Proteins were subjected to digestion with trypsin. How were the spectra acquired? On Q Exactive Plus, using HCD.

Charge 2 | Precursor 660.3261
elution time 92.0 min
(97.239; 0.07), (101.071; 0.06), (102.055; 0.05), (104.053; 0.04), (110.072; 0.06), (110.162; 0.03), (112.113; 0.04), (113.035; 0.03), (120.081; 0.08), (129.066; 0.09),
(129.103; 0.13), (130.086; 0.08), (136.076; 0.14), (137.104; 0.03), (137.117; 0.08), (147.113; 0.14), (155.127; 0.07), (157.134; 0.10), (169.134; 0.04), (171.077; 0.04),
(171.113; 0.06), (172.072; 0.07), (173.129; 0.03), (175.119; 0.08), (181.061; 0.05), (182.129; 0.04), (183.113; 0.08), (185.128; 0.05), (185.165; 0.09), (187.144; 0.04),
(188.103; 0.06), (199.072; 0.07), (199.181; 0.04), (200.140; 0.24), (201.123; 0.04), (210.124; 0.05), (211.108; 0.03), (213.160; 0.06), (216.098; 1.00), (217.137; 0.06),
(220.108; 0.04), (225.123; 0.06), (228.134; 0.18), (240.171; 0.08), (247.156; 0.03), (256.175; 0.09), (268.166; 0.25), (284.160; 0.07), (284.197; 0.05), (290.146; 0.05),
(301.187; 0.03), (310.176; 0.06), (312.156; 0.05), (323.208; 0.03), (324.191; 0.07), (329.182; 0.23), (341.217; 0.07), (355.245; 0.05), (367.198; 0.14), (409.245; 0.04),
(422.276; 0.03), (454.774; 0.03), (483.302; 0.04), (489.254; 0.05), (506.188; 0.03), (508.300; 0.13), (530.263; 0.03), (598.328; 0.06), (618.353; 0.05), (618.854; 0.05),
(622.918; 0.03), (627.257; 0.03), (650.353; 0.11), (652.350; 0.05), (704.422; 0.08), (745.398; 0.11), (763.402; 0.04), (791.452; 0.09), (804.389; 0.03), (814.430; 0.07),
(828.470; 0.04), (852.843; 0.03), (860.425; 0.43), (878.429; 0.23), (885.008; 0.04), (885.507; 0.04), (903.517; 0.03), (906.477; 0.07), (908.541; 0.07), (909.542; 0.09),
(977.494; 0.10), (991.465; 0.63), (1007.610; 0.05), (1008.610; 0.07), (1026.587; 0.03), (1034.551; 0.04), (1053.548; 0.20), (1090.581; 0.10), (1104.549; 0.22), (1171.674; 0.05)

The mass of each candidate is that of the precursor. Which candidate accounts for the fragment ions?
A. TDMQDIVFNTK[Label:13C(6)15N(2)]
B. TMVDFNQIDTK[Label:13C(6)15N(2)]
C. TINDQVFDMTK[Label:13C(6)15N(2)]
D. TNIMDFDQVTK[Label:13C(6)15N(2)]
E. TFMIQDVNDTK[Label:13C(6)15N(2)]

Final answer: D, TNIMDFDQVTK[Label:13C(6)15N(2)]. The b and y ion matches total 2 for A, 2 for B, 4 for C, 11 for D and 2 for E.

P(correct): 99%
Peak labels:
- 216.098: b2
- 991.465: y8
- 860.425: y7
- 329.182: b3
- 1104.549: y9
- 745.398: y6
- 256.175: y2
- 137.117: y1-H2O
- 120.081: imm. F
- 155.127: y1
- 199.072: b2-NH3
- 101.071: imm. Q
- 598.328: y5
- 188.103: a2
- 355.245: y3
- 312.156: b3-NH3
- 483.302: y4
- 104.053: imm. M
- 301.187: a3
- 506.188: DFDQ internal